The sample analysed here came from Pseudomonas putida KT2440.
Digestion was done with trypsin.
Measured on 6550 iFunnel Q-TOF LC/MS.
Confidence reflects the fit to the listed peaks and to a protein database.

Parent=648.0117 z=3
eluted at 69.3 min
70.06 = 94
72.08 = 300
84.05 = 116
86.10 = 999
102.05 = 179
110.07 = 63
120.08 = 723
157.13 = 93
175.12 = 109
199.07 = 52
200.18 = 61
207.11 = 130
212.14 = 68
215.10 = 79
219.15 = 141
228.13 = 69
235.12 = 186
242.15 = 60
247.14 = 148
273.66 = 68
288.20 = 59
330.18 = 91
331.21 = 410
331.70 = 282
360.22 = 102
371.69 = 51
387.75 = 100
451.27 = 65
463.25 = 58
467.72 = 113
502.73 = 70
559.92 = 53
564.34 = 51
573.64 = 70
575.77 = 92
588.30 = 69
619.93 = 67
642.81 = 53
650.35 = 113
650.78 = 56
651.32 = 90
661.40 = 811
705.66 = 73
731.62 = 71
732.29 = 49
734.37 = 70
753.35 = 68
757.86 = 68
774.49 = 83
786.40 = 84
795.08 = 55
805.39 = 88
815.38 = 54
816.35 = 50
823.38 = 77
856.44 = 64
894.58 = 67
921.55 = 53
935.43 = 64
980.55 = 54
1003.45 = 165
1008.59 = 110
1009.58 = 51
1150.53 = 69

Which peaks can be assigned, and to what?
175.12,y1 +R
288.20,y2 +L
451.27,y3 +Y
564.34,y4 +L
661.40,y5 +P
331.21,y5^2
774.49,y6 +L
387.75,y6^2
921.55,y7 +F
1008.59,y8 +S
247.14,b2 +VF
360.22,b3 +I
734.37,b6 +MDQ
805.39,b7 +A
1003.45,b9-H2O
1150.53,b10-H2O
219.15,a2
70.06,imm. P
72.08,imm. V
84.05,imm. E-H2O
86.10,imm. L/I
102.05,imm. E
120.08,imm. F

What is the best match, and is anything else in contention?
VFIMDQAESFLPLYLR (high, 90%)

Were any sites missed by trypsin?
Count: 0.